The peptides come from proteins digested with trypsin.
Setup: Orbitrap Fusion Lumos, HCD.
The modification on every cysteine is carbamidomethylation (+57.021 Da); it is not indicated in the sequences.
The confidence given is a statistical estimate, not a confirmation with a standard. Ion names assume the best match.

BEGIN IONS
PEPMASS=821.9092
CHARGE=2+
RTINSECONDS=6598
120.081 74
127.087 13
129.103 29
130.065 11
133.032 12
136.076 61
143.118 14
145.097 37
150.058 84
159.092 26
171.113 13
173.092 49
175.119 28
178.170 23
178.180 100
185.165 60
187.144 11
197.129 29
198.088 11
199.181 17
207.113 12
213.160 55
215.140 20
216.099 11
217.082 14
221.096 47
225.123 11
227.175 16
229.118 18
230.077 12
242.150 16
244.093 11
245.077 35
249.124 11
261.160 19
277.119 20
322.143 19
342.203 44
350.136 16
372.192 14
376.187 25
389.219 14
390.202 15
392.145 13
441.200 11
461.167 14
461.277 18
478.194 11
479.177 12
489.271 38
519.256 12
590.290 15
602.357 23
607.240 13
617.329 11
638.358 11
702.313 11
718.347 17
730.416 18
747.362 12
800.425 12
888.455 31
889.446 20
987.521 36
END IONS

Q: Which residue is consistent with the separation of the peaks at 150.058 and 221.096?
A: Subtraction gives 71.038, which matches the residue mass of alanine (A) (71.037).

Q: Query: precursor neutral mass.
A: Using (m/z − 1.00728) × 2, the mass is 1641.804 Da.

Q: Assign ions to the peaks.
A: imm F at 120.081, y_1 at 150.058, a_2 at 185.165, b_2 at 213.160, y_2 at 221.096, y_3 at 322.143, b_3 at 342.203, int(SFD) at 350.136, int(EFL-H2O) at 372.192, int(VEF) at 376.187, int(FLQ) at 389.219, int(EFL) at 390.202, int(FDE) at 392.145, a_4 at 461.277, int(QSFD) at 478.194, int(SFDE) at 479.177, b_4 at 489.271, b_5 at 602.357, b_6 at 730.416, b_7-NH3 at 800.425

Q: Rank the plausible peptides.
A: IVEFLQSFDEITAM [0.99]